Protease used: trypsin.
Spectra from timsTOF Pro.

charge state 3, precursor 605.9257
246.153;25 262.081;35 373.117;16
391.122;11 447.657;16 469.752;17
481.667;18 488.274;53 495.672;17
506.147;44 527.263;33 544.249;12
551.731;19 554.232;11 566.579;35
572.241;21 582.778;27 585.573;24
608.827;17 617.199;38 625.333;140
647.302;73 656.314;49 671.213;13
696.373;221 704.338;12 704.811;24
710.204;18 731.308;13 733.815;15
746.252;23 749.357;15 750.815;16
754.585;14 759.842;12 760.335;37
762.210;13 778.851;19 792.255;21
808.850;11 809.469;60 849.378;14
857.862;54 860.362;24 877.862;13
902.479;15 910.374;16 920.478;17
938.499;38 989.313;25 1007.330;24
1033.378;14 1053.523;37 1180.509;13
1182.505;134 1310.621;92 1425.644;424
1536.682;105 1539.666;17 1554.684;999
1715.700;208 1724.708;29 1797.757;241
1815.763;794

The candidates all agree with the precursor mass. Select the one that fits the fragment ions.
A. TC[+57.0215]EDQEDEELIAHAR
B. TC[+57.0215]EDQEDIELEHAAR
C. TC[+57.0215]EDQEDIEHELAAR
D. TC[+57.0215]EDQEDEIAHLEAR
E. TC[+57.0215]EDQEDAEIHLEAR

D.

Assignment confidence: 99%
Assigned peaks:
246.153 → y2
262.081 → b2
373.117 → b3-18
391.122 → b3
469.752 → y8^2
488.274 → y4
506.147 → b4
527.263 → y9^2
572.241 → y14^3
582.778 → y10-18^2
625.333 → y5
647.302 → y11-17^2
696.373 → y6
704.811 → y12-17^2
857.862 → y14^2
920.478 → y8-18
938.499 → y8
989.313 → b8-18
1007.330 → b8
1053.523 → y9
1310.621 → y11
1425.644 → y12
1536.682 → y13-18
1554.684 → y13
1815.763 → precursor